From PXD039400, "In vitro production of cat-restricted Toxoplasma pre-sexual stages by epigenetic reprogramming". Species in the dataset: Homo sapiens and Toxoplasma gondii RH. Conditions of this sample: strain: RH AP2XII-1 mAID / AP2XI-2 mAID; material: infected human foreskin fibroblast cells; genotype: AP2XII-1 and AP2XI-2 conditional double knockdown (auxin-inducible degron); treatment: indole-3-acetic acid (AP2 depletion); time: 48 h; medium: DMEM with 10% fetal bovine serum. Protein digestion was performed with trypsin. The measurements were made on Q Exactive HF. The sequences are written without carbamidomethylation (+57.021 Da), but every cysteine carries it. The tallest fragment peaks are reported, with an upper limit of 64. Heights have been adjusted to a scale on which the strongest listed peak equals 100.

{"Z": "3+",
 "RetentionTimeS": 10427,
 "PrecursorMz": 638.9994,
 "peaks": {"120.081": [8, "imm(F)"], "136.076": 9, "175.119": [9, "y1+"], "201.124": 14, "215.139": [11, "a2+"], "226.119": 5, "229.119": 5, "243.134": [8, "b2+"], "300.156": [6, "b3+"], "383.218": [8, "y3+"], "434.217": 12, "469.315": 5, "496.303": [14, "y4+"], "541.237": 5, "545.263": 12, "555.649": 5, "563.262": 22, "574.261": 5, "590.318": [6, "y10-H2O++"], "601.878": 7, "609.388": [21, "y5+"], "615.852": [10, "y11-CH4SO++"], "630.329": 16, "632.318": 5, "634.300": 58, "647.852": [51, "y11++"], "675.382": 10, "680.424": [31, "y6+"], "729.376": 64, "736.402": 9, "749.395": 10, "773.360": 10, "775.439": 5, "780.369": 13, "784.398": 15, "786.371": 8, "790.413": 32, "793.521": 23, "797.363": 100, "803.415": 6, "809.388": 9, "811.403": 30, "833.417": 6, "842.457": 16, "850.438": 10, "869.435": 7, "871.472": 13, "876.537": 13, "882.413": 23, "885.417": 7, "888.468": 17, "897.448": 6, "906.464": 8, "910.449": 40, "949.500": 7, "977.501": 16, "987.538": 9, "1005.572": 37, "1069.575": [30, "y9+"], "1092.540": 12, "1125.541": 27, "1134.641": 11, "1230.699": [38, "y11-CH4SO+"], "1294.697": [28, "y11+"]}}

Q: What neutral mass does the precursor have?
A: Neutral mass: 1913.976 Da; formula: (m/z − 1.00728) × 3.

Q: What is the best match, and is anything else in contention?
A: LEGFSSPQEM[Oxidation]LALLAHR (0.99)

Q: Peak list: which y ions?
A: y1, y3, y4, y5, y6, y9 and y11.

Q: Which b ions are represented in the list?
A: b2 and b3.

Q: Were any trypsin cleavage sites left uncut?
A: Count: 0.

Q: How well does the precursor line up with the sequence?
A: The theoretical m/z is 638.9963, which gives an error of +4.9 ppm.